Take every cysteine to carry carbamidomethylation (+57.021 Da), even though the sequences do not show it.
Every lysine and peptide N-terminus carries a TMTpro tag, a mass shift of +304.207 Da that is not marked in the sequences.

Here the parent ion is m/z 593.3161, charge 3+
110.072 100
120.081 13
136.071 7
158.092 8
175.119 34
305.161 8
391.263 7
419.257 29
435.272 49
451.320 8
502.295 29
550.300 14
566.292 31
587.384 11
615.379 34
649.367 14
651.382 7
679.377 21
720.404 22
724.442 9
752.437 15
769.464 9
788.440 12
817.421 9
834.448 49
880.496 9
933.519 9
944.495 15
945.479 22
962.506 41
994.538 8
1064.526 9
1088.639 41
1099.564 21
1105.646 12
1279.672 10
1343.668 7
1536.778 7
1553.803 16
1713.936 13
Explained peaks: 175.119 is y1 +R | 435.272 is y3 +LF | 550.300 is y4 +D | 649.367 is y5 +V | 720.404 is y6 +A | 834.448 is y7 +N | 962.506 is y8 +Q | 1099.564 is y9 +H | 419.257 is b1 +N | 566.292 is b2 +M[+15.9949] | 679.377 is b3 +L | 944.495 is b5 +HQ | 1343.668 is b9 | 158.092 is y1-17 | 305.161 is y2-17 | 817.421 is y7-17 | 945.479 is y8-17 | 502.295 is b2-64 | 615.379 is b3-64 | 752.437 is b4-64 | 880.496 is b5-64 | 994.538 is b6-64 | 1279.672 is b9-64 | 391.263 is a1 | 651.382 is a3 | 110.072 is imm(H) | 120.081 is imm(F)
Call: NM[+15.9949]LHQNAVDLFR
Match confidence: firm
Other possibilities: none
Modified residues: oxidation on M2; Calculated mass: 1776.9266 Da; Precursor mass error: -0.1 ppm; Cleavages seen: 10 of 11; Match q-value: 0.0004; Taxon: Python bivittatus; Precursor neutral mass: 1776.926 Da

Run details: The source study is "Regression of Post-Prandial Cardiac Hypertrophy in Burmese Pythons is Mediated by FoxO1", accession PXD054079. Sample source (organism): Python bivittatus. Ventricle lysed in SDS buffer, reduced/alkylated, SP3 digestion with Lys-C/trypsin, TMTpro 16-plex labelling, high-pH reversed-phase fractionation into 12 fractions, nano C18 LC on Q Exactive HF-X, HCD MS2 data-dependent top-15. Enzyme used for proteolysis: trypsin. Spectrometer: Q Exactive HF-X. The software merged each recognised isotope cluster into one peak at charge 1.